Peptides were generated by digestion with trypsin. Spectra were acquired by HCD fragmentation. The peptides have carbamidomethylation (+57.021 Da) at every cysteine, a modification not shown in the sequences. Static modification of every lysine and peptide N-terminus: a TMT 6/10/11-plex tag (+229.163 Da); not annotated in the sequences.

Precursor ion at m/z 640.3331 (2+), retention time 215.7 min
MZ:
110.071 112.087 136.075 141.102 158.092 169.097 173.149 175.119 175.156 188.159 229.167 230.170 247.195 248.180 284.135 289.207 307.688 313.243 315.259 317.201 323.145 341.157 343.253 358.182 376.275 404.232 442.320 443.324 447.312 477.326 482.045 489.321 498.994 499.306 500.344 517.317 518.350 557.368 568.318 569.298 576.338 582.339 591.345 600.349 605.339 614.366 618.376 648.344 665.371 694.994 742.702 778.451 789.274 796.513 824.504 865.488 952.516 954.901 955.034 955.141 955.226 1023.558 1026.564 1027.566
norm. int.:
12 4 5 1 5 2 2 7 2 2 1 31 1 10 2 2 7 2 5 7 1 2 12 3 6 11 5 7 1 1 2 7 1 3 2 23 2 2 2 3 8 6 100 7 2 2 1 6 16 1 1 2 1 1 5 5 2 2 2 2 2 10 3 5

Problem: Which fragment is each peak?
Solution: 112.087 is immonium R-NH3, 158.092 is y1-NH3, 175.119 is y1, 230.170 is cleaved tag, 289.207 is a1, 317.201 is b1, 358.182 is y4-H3PO4, 404.232 is b2, 489.321 is a3, 499.306 is b3-H2O, 517.317 is b3, 568.318 is y6-H3PO4, 591.345 is prec-H3PO4++, 614.366 is b4, 665.371 is y7-H3PO4, 778.451 is y8-H3PO4, 796.513 is a6, 824.504 is b6, 865.488 is y9-H3PO4

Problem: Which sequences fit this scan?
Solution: SSLPPIGGS(+79.97)R
Confidence: 0.99
Not ruled out: n/a

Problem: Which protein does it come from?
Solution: Importin subunit alpha (CHLRE_02g094350v5, A0A2K3E1G3), residues 164 to 173.

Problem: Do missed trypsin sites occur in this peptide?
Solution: No site was missed.

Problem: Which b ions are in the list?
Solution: b1, b2, b3, b4 and b6.